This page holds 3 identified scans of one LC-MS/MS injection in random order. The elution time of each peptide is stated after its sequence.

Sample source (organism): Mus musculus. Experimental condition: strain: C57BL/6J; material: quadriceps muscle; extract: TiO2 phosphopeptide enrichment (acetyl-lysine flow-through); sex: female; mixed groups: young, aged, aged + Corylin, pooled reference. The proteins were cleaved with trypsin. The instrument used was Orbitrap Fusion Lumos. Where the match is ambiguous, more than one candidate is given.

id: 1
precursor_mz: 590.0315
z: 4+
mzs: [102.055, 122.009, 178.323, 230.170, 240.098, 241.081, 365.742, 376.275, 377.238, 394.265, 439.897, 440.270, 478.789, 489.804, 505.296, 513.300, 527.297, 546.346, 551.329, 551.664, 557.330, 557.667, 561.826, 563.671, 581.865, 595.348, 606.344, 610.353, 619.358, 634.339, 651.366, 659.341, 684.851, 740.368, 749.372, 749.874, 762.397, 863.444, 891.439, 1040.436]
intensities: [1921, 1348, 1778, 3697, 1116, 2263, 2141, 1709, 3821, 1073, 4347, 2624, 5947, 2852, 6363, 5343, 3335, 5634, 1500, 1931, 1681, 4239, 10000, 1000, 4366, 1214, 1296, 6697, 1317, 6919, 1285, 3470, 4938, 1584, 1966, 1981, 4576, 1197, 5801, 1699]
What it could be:
#1 (+229.16)-FQEQEC(+45.99)PPS(+79.97)PEPTRK(+229.16), 0.99
Fragment matches:
mz,ion
376.275,y1 +K(+229.16)
365.742,y4²⁺ +PTR
478.789,y6²⁺ +PE
659.341,y9²⁺ +PPS(+79.97)
439.897,y9³⁺
377.238,b1 +(+229.16)-F
505.296,b2 +Q
634.339,b3 +E
762.397,b4 +Q
891.439,b5 +E
1040.436,b6 +C(+45.99)
513.300,y7-H3PO4²⁺
561.826,y8-H3PO4²⁺
610.353,y9-H3PO4²⁺
684.851,y10-H3PO4²⁺
749.372,y11-H3PO4²⁺
606.344,a3
863.444,a5
102.055,immonium E
230.170,cleaved tag
749.874,y11-H3PO4²⁺ 13C
RT: 43.7 min

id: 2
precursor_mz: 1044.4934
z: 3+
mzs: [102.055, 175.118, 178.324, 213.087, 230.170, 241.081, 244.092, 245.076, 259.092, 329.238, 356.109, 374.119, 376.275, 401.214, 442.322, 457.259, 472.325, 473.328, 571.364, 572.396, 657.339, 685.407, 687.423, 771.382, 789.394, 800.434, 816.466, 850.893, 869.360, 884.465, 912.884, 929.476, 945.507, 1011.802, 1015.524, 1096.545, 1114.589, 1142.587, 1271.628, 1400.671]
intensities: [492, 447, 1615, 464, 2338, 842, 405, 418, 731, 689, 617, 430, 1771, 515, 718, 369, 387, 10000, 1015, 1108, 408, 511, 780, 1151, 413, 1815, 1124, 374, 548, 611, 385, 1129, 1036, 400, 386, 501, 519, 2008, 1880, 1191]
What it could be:
#1 (+229.16)-VLENDENVEEGNEEEDLEEDVPK(+229.16), 0.99
Fragment matches:
mz,ion
376.275,y1 +K(+229.16)
473.328,y2 +P
572.396,y3 +V
687.423,y4 +D
816.466,y5 +E
945.507,y6 +E
329.238,b1 +(+229.16)-V
442.322,b2 +L
571.364,b3 +E
685.407,b4 +N
800.434,b5 +D
929.476,b6 +E
1142.587,b8 +NV
1271.628,b9 +E
1400.671,b10 +E
1114.589,a8
241.081,internal EE-H2O
244.092,internal EN
245.076,internal DE
259.092,internal EE
356.109,internal EED-H2O
374.119,internal EED
102.055,immonium E
230.170,cleaved tag
RT: 59.9 min

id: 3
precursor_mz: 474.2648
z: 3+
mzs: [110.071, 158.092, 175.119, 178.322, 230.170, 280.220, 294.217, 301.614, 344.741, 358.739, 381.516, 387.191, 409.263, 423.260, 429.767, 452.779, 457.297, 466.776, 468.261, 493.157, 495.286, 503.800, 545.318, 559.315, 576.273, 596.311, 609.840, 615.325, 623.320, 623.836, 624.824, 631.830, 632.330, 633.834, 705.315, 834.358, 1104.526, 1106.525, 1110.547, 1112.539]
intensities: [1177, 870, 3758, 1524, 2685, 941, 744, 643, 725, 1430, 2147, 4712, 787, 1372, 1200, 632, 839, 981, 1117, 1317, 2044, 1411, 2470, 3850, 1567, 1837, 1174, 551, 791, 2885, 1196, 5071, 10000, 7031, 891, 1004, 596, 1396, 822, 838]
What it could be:
#1 (+229.16)-K(+229.16)EESGQER, 0.99
Fragment matches:
mz,ion
175.119,y1 +R
576.273,y5
705.315,y6 +E
834.358,y7 +E
294.217,b1²⁺ +(+229.16)-K(+229.16)
358.739,b2²⁺ +E
423.260,b3²⁺ +E
466.776,b4²⁺ +S
495.286,b5²⁺ +G
559.315,b6²⁺ +Q
623.836,b7²⁺ +E
158.092,y1-NH3
615.325,b7-NH3²⁺
468.261,precursor-H2O³⁺
230.170,cleaved tag
RT: 11.1 min